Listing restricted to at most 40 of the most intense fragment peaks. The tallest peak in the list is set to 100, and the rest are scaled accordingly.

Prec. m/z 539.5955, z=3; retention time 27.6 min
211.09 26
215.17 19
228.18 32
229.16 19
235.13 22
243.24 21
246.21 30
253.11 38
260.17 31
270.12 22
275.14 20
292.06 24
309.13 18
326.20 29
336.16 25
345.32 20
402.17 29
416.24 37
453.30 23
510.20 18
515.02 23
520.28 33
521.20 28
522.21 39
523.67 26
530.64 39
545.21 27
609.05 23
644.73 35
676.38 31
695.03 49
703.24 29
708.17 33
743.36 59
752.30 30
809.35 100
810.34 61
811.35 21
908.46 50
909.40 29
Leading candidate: MGAAAIVDGQGNAADQK - 0.90
Mods: none
Elemental formula: C65H109N21O25S
Monoisotopic mass: 1615.7624 Da
Share of listed intensity explained: 16%
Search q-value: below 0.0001
Protein: Membrane protein NfeD1b (nfeD1, P54465)
Observed mass: 1615.765 Da
Residues the ladder does not order: G2-A3, I6-G9, G11-D15, Q16-K17
Labelled peaks:
275.14: y2
703.24: y7
416.24: y8++
743.36: y16++
260.17: b3
402.17: b5

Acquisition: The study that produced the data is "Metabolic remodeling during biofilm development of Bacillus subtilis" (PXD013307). This one is from Bacillus subtilis subsp. subtilis NCIB 3610 = ATCC 6051 = DSM 10. Conditions of this sample: strain: NCIB 3610; material: pellicle biofilm cells; time: 28 h. Enzyme: trypsin. Fragmentation was done with HCD. MS2 resolution: low (0.5 m/z tolerance).